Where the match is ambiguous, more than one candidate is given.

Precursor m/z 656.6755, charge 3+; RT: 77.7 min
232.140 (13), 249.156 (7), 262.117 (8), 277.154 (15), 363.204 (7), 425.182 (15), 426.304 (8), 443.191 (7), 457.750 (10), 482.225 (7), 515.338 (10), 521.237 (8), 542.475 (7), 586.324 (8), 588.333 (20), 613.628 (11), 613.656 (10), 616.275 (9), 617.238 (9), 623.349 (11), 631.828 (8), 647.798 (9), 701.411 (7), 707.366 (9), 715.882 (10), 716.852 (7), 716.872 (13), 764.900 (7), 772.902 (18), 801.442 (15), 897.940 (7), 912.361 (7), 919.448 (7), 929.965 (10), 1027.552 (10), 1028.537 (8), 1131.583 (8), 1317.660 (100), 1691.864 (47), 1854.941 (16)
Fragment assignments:
ion	m/z
y2	232.140
y10	1131.583
y12	1317.660
y13++	715.882
y14++	772.902
y15	1691.864
y16	1854.941
b2	277.154
y13-NH3++	707.366
y16-NH3++	919.448
b4-NH3	521.237
a2	249.156
internal-FN	262.117
internal-YFN	425.182
Candidate peptides:
* IYFNLGEISEDVLKDGR: 0.90
Modified residues: none
Formula: C88H138N22O29
Intensity explained: 54%
Bond coverage: 7 of 16
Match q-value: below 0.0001
Order not fixed by the main ion series: G6-E7, I8-D15, G16-R17

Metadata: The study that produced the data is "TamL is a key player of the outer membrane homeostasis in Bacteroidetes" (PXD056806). Source species: Flavobacterium johnsoniae. The sample: medium: CYE medium. Proteolytic enzyme: trypsin. Spectra were acquired on timsTOF Pro.